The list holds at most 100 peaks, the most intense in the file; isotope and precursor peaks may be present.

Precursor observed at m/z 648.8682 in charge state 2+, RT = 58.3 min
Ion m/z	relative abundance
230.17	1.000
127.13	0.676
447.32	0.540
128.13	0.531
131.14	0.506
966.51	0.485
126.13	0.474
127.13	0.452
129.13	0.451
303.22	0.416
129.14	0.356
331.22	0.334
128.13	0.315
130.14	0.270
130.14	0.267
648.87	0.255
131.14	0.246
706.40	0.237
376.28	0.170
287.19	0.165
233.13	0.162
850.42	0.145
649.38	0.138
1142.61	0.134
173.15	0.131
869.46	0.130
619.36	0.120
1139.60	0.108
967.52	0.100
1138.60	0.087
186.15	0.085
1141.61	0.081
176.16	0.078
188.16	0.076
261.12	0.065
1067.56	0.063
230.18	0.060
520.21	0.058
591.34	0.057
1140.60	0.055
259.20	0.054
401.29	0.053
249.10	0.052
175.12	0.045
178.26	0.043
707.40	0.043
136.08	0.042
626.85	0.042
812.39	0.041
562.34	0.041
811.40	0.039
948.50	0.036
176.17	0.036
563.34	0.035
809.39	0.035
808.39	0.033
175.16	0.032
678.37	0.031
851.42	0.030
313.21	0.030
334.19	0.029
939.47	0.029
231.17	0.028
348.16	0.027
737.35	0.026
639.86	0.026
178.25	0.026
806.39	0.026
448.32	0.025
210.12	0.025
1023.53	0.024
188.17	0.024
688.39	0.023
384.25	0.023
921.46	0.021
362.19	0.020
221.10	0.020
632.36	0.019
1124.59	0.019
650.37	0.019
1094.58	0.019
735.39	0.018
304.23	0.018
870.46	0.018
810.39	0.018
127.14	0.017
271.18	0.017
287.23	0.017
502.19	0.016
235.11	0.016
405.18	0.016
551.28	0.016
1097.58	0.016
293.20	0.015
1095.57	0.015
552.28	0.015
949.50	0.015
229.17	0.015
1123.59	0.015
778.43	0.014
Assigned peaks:
y1 +K[+229.1629] 376.28
y2 +A 447.32
y3 +D 562.34
y4 +G 619.36
y5 +S 706.40
y6 +Y 869.46
y7 +P 966.51
b1 +[+229.1629]-T 331.22
b3 +PY 591.34
b4 +S 678.37
b5 +G 735.39
b6 +D 850.42
b7 +A 921.46
y5-18 688.39
y7-18 948.50
a1 303.22
a4 650.37
a5 707.40
parent-18^2+ 639.86
parent^2+ 648.87
PY-28 internal 233.13
PY internal 261.12
PYS internal 348.16
PYSG internal 405.18
PYSGD internal 520.21
Y immonium 136.08
whole tag 230.17
reporter 126.13
reporter 127.13
reporter 127.13
reporter 127.14
reporter 128.13
reporter 128.13
reporter 129.13
reporter 129.14
reporter 130.14
reporter 130.14
reporter 131.14
reporter 131.14
whole tag isotope 231.17
a1 isotope 304.23
y2 isotope 448.32
b6 isotope 851.42
y6 isotope 870.46
y7-18 isotope 949.50
y7 isotope 967.52
Assignment: [+229.1629]-TPYSGDAK[+229.1629]
Reliability: 99%
Chemical formula: C52[13C]8H95N11[15N]2O18; Calculated mass: 1295.7127 Da; Explained intensity: 80%; Backbone bonds with an ion: 7 of 7; Protein's organism: Desulfitobacterium hafniense; Neutral mass: 1295.722 Da; Order taken from the database: none

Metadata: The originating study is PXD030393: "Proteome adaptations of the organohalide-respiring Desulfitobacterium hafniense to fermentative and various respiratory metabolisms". Organism(s): Desulfitobacterium hafniense DCB-2. Recorded for this sample: strain: DCB-2; material: cells; extract: OFF-Gel peptide fraction; fraction: 06. The protein sample was treated with trypsin for digestion. The spectra come from Orbitrap Fusion Lumos, and fragmentation was by HCD.